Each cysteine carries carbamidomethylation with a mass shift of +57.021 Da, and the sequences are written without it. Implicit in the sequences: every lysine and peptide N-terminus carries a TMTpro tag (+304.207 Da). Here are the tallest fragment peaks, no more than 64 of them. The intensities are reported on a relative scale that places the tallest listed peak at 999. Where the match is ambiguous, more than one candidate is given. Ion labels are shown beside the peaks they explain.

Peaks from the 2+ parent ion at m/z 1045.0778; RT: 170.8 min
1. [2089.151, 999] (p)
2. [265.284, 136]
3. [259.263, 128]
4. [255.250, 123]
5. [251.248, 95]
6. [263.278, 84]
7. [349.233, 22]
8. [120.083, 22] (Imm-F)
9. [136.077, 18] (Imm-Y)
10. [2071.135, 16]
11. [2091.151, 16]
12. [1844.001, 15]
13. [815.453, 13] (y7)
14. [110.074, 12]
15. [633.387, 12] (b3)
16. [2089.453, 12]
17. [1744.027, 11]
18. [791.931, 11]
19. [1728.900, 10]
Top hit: TQVFYLAFPGEMLLR
Confidence: 60%
Observed mass: 2088.141 Da

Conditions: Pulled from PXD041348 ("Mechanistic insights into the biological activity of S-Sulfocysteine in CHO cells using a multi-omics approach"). Biological source: Cricetulus griseus. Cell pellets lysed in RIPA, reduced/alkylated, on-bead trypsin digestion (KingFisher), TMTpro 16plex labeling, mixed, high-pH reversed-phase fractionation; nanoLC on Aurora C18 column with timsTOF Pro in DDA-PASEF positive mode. Protease: trypsin. Acquisition instrument: timsTOF Pro.